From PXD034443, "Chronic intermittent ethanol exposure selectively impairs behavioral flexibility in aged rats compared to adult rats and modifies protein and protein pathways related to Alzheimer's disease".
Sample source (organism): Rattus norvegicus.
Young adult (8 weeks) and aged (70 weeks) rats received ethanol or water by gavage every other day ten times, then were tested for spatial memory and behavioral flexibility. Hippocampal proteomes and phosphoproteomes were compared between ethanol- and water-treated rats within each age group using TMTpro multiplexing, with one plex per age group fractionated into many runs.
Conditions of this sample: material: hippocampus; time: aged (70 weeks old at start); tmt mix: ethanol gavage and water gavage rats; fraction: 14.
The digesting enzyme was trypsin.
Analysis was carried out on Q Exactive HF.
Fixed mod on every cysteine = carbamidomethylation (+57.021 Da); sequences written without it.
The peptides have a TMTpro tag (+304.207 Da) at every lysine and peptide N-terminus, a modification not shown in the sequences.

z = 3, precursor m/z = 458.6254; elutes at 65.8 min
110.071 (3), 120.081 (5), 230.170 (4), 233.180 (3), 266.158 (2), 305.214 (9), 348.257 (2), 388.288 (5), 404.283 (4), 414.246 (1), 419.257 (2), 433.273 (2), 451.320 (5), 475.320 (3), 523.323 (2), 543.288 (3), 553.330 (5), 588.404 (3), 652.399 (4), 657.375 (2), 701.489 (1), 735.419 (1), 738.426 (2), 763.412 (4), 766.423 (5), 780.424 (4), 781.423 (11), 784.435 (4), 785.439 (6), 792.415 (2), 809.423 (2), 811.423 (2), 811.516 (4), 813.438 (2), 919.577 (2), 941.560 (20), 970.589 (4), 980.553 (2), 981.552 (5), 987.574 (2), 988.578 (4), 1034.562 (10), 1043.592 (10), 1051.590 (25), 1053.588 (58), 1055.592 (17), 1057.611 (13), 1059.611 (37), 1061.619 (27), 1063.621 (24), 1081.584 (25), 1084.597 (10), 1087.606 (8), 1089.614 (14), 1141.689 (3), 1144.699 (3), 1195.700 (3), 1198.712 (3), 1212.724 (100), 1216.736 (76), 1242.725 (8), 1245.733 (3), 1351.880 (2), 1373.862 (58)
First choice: VAILAEK + a sodium ion in place of a proton (+21.982 Da) (site open)
Match confidence: 40%
Precursor neutral mass: 1372.854 Da
Marked peaks: precursor at 1373.86, intact tag at 305.21, y1 at 451.32, b1 at 404.28, y6 at 970.59, b2 at 475.32, b3 at 588.40, b4 at 701.49